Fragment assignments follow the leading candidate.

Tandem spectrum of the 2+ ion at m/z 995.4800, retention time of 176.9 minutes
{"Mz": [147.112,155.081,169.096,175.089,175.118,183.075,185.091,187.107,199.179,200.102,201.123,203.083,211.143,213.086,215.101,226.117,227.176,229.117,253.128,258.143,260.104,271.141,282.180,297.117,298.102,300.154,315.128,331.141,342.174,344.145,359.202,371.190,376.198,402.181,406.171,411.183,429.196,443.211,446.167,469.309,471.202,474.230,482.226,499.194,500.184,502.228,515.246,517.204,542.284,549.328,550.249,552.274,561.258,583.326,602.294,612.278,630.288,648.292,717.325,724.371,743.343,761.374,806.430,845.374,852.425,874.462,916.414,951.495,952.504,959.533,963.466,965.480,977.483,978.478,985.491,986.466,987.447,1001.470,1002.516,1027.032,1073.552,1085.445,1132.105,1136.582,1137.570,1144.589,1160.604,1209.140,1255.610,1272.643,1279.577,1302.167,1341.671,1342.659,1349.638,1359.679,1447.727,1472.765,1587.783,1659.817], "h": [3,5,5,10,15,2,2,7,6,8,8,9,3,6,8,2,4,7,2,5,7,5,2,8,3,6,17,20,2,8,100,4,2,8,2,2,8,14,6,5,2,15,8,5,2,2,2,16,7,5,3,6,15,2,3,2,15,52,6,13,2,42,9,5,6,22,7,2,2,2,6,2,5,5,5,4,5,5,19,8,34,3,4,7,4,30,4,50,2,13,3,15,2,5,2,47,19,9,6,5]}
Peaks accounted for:
175.118 y_1 +R
359.202 y_3 +PS
474.230 y_4 +D
561.258 y_5 +S
648.292 y_6 +S
761.374 y_7 +L
874.462 y_8 +I
1002.516 y_9 +Q
1073.552 y_10 +A
1144.589 y_11 +A
1272.643 y_12 +Q
1359.679 y_13 +S
1472.765 y_14 +I
1587.783 y_15 +D
203.083 b_2 +AM
331.141 b_3 +Q
402.181 b_4 +A
517.204 b_5 +D
630.288 b_6 +I
717.325 b_7 +S
845.374 b_8 +Q
916.414 b_9 +A
987.447 b_10 +A
1341.671 b_13 +QIL
342.174 y_3-NH3
985.491 y_9-NH3
1255.610 y_12-NH3
1342.659 y_13-NH3
499.194 b_5-H2O
500.184 b_5-NH3
612.278 b_6-H2O
175.089 a_2
602.294 a_6
986.466 p-NH3^2
185.091 PS internal
199.179 IL-CO internal
200.102 QA internal
201.123 IS internal
213.086 DP internal
227.176 IL internal
229.117 DI internal
260.104 MQ internal
271.141 QAA internal
300.154 ADI internal
315.128 QAD internal
446.167 MQAD internal
Candidate peptides: {"AMQADISQAAQILSSDPSR via the M+1 peak": "90%"}
Modifications: none
Formula: C81H137N25O31S
Monoisotopic mass: 1987.9633 Da

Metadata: Organism of origin: Homo sapiens. Recorded for this sample: material: glioblastoma cell line cells. Frag. method: HCD.